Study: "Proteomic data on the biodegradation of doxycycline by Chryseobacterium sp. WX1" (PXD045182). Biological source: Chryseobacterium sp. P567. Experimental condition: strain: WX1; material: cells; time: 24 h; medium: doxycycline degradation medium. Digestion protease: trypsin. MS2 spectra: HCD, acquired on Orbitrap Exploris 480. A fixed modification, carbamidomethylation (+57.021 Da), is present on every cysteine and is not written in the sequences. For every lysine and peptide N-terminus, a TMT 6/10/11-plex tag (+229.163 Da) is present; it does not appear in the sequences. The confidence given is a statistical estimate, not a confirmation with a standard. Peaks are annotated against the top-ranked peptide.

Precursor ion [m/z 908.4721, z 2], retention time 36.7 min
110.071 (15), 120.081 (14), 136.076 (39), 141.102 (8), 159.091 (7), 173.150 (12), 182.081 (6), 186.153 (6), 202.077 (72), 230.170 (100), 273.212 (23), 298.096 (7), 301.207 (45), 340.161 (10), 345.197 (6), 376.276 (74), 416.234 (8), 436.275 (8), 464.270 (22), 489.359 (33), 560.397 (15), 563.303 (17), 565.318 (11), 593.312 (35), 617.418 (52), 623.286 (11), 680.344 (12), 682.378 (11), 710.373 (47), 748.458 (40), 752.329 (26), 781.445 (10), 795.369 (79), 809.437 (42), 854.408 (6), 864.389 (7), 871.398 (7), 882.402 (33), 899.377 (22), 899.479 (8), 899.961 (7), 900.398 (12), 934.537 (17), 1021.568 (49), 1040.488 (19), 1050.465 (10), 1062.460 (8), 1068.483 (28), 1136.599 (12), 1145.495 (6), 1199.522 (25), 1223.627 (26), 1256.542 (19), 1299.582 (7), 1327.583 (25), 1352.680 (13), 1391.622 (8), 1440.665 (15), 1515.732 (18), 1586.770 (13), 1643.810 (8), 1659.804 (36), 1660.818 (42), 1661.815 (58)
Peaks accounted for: 376.28 = y1, 489.36 = y2, 560.40 = y3, 617.42 = y4, 748.46 = y5, 934.54 = y6, 1021.57 = y7, 1136.60 = y8, 1223.63 = y9, 1352.68 = y10, 1515.73 = y11, 301.21 = b1, 464.27 = b2, 593.31 = b3, 680.34 = b4, 795.37 = b5, 882.40 = b6, 1068.48 = b7, 1199.52 = b8, 1256.54 = b9, 1327.58 = b10, 1440.67 = b11, 864.39 = b6-H2O, 1050.47 = b7-H2O, 273.21 = a1, 436.28 = a2, 565.32 = a3, 854.41 = a6, 1040.49 = a7, 1299.58 = a10, 899.96 = prec-NH3++, 136.08 = imm. Y, 159.09 = imm. W, 230.17 = cleaved tag
Match: AYESN(deam)SWMGALK
Match confidence: 99%
Modifications: deamidation on N5
Chemical formula: C76[13C]8H128N16[15N]2O24S
Calculated monoisotopic mass: 1814.9279 Da
Order taken from the database: none